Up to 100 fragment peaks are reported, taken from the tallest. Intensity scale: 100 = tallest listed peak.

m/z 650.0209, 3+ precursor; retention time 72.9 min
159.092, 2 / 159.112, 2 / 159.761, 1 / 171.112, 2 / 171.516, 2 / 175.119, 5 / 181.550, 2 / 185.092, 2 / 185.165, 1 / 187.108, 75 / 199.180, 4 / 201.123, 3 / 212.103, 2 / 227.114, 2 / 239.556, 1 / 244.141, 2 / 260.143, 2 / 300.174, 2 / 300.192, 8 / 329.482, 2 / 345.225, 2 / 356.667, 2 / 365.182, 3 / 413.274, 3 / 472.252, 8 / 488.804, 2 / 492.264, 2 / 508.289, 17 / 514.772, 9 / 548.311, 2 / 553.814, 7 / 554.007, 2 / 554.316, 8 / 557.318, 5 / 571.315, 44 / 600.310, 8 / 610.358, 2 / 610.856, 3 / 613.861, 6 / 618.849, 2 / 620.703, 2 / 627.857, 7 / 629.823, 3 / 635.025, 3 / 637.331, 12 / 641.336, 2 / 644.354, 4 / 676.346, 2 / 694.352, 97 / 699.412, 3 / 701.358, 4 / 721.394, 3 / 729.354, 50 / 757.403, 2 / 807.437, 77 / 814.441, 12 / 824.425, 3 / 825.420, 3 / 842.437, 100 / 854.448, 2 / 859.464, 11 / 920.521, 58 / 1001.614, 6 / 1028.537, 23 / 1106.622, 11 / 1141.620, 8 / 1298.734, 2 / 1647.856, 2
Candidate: SRLDQELK[Carboxymethyl]LIGEYGLR
Chance of being right: 75%
Next best: something else (25%)
Neutral mass: 1947.041 Da
Interpreted peaks:
175.12 → y1 +R
345.23 → y3 +GL
508.29 → y4 +Y
637.33 → y5 +E
694.35 → y6 +G
807.44 → y7 +I
920.52 → y8 +L
1106.62 → y9 +K[Carboxymethyl]
553.81 → y9^2+
610.36 → y10^2+ +L
244.14 → b2 +SR
472.25 → b4 +LD
600.31 → b5 +Q
729.35 → b6 +E
365.18 → b6^2+
842.44 → b7 +L
1028.54 → b8 +K[Carboxymethyl]
514.77 → b8^2+
1141.62 → b9 +L
571.32 → b9^2+
627.86 → b10^2+ +I
676.35 → y6-H2O
227.11 → b2-NH3
356.67 → b6-NH3^2+
824.43 → b7-H2O
618.85 → b10-H2O^2+
701.36 → a6
814.44 → a7
171.11 → internal IG
300.19 → internal LK[Carboxymethyl]
413.27 → internal LK[Carboxymethyl]L
554.32 → y9^2+ isotope
610.86 → y10^2+ isotope

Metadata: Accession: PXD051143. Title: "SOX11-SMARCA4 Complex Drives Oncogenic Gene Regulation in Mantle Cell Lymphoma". The analysed material came from Homo sapiens. Conditions of this sample: strain: JVM2; material: nuclear protein extract; genotype: BioID2-SOX11 fusion; treatment: doxycycline 0.1 ug/mL and biotin 50 uM; time: 24 h; extract: streptavidin pull-down of biotinylated proteins. Digestion: trypsin. The measurements used Orbitrap Fusion Lumos as the mass spectrometer and HCD for fragmentation.